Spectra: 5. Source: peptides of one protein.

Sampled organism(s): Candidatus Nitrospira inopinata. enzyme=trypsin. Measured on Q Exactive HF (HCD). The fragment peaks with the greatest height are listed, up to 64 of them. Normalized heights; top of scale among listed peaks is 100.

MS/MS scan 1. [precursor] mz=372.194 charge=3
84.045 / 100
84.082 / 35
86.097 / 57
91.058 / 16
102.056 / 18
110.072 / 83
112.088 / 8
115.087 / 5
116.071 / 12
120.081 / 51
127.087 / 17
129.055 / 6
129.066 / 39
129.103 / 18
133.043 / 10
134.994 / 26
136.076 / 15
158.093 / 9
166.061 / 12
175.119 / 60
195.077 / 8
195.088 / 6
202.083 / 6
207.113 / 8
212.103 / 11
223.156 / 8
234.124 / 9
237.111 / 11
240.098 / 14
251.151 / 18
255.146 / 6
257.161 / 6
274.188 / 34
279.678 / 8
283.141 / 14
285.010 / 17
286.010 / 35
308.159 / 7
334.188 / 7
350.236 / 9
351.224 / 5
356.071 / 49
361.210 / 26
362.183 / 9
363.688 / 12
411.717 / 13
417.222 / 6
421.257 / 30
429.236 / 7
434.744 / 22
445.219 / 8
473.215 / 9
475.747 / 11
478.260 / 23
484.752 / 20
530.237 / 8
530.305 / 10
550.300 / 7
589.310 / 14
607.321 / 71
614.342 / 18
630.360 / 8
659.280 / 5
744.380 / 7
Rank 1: EQLHGEFVR
Confidence: 0.99
Peak labels: 84.05 [immonium E-H2O]; 86.10 [immonium L/I]; 102.06 [a1]; 110.07 [immonium H]; 112.09 [immonium R-NH3]; 120.08 [immonium F]; 158.09 [y1-NH3]; 175.12 [y1]; 195.09 [internal HG]; 223.16 [internal LH-CO]; 240.10 [b2-H2O]; 251.15 [internal LH]; 257.16 [y2-NH3]; 274.19 [y2]; 283.14 [b5++]; 363.69 [y6-H2O++]; 421.26 [y3]; 429.24 [y7++]; 484.75 [y8-NH3++]; 550.30 [y4]; 589.31 [y5-H2O]; 607.32 [y5]; 744.38 [y6]

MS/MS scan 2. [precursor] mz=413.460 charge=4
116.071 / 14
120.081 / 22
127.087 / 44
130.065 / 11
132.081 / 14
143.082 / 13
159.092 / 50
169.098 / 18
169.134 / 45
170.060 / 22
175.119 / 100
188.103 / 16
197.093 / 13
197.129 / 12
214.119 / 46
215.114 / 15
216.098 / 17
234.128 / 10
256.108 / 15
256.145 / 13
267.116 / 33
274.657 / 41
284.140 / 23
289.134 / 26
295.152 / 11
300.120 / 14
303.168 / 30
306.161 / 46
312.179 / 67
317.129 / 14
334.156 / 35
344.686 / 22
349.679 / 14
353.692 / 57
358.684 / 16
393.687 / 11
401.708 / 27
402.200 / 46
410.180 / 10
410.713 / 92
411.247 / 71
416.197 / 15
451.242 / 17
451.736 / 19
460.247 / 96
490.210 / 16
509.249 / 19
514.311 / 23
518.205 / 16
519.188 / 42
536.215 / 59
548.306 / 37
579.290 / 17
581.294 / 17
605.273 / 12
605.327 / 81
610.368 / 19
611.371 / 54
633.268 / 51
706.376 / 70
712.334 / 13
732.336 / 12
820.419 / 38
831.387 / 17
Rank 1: WFSDPVVNTGHVHR
Confidence: 0.99
Peak labels: 120.08 [immonium F]; 159.09 [immonium W]; 169.13 [internal PV-CO]; 175.12 [y1]; 188.10 [internal NT-CO]; 197.13 [internal PV]; 214.12 [internal VN]; 216.10 [internal NT]; 274.66 [y4++]; 295.15 [y2-NH3]; 300.12 [internal SDP]; 303.17 [y5++]; 306.16 [a2]; 312.18 [y2]; 334.16 [b2]; 344.69 [y6-H2O++]; 353.69 [y6++]; 401.71 [y7-H2O++]; 402.20 [y7-NH3++]; 410.18 [internal NTGH]; 410.71 [y7++]; 411.25 [y3]; 451.24 [y8-H2O++]; 451.74 [y8-NH3++]; 460.25 [y8++]; 518.21 [b4-H2O]; 536.22 [b4]; 548.31 [y4]; 605.27 [a5]; 605.33 [y5]; 633.27 [b5]; 706.38 [y6]; 732.34 [b6]; 820.42 [y7]

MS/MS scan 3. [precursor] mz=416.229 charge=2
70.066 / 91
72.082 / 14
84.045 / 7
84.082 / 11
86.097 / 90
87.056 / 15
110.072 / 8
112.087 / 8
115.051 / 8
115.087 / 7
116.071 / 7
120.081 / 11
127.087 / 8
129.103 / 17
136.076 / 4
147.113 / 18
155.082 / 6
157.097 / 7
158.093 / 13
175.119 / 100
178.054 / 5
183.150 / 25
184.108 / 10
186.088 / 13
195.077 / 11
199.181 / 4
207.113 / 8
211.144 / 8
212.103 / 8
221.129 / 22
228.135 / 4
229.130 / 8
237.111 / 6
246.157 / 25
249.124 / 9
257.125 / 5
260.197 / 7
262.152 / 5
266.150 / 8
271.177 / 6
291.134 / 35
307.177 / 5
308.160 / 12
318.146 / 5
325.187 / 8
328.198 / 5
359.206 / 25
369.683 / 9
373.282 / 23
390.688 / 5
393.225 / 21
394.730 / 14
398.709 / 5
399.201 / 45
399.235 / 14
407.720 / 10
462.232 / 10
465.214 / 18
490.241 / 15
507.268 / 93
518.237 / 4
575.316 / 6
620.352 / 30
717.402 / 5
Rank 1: NPLNFAR
Confidence: 0.99
Peak labels: 70.07 [immonium P]; 86.10 [immonium L/I]; 87.06 [a1]; 112.09 [immonium R-NH3]; 120.08 [immonium F]; 158.09 [y1-NH3]; 175.12 [y1]; 183.15 [internal PL-CO]; 184.11 [a2]; 195.08 [b2-NH3]; 211.14 [internal PL]; 212.10 [b2]; 228.14 [internal LN]; 229.13 [y2-NH3]; 246.16 [y2]; 307.18 [b3-H2O]; 308.16 [b3-NH3]; 325.19 [b3]; 359.21 [y6++]; 393.23 [y3]; 490.24 [y4-NH3]; 507.27 [y4]; 620.35 [y5]; 717.40 [y6]

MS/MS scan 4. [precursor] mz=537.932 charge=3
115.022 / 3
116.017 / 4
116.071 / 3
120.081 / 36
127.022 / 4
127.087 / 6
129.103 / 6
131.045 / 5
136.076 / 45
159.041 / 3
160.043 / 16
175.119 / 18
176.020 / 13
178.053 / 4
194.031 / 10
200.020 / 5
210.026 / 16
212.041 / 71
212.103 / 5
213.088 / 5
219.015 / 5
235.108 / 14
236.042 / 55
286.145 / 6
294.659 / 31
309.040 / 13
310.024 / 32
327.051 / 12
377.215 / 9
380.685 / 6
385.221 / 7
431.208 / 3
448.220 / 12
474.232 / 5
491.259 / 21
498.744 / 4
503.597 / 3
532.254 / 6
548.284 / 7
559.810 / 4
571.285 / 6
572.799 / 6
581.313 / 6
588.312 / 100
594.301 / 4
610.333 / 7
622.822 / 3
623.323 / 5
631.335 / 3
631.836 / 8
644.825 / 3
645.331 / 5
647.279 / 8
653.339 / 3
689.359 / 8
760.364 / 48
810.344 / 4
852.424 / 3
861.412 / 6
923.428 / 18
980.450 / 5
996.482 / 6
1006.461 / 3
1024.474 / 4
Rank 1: LDRYPDYTPNTTR
Confidence: 0.99
Peak labels: 136.08 [immonium Y]; 175.12 [y1]; 212.10 [internal PN]; 213.09 [internal PD]; 286.15 [y5-NH3++]; 294.66 [y5++]; 377.22 [y3]; 380.69 [b6++]; 385.22 [b3]; 474.23 [y4-NH3]; 491.26 [y4]; 532.25 [precursor-NH3+++]; 548.28 [b4]; 571.29 [y5-NH3]; 588.31 [y5]; 645.33 [b5]; 689.36 [y6]; 760.36 [b6]; 852.42 [y7]; 923.43 [b7]; 996.48 [a8]; 1006.46 [b8-H2O]; 1024.47 [b8]

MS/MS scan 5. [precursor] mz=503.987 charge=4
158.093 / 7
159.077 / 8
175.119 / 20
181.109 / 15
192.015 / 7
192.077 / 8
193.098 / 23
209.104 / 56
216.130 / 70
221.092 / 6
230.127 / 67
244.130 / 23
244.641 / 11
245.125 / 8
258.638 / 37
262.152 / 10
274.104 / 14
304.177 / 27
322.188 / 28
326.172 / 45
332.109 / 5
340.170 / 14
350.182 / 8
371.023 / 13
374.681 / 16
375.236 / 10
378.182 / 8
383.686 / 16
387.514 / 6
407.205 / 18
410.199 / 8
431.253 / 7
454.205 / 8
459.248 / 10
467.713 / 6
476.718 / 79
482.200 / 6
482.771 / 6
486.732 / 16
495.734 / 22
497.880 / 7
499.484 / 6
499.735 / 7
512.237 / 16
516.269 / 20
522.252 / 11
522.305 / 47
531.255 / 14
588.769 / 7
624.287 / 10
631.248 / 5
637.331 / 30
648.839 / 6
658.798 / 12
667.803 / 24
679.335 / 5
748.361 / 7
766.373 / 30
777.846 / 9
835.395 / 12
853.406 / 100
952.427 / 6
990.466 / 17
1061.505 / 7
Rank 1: HALHGYSADAHSEDFLSR
Confidence: 0.99
Peak labels: 158.09 [y1-NH3]; 159.08 [internal SA]; 175.12 [y1]; 181.11 [a2]; 193.10 [internal GY-CO]; 209.10 [b2]; 221.09 [internal GY]; 230.13 [b4++]; 245.13 [y2-NH3]; 258.64 [b5++]; 262.15 [y2]; 274.10 [internal SAD]; 304.18 [b3-H2O]; 322.19 [b3]; 332.11 [internal SED]; 340.17 [b6++]; 374.68 [b7-H2O++]; 375.24 [y3]; 383.69 [b7++]; 387.51 [b11+++]; 410.20 [b8-H2O++]; 431.25 [a4]; 459.25 [b4]; 467.71 [b9-H2O++]; 476.72 [b9++]; 486.73 [y8-H2O++]; 495.73 [y8++]; 497.88 [b14+++]; 499.48 [precursor-H2O++++]; 499.74 [precursor-NH3++++]; 512.24 [b10++]; 516.27 [b5]; 522.25 [y9-H2O++]; 522.31 [y4]; 531.26 [y9++]; 588.77 [y10++]; 624.29 [b12++]; 637.33 [y5]; 658.80 [y12-H2O++]; 667.80 [y12++]; 679.34 [b6]; 748.36 [b7-H2O]; 777.85 [y14++]; 835.40 [y7-H2O]; 853.41 [y7]; 952.43 [b9]; 990.47 [y8]; 1061.51 [y9]

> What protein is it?
Multicopper oxidase (NITINOP_1014, A0A0S4KPR2).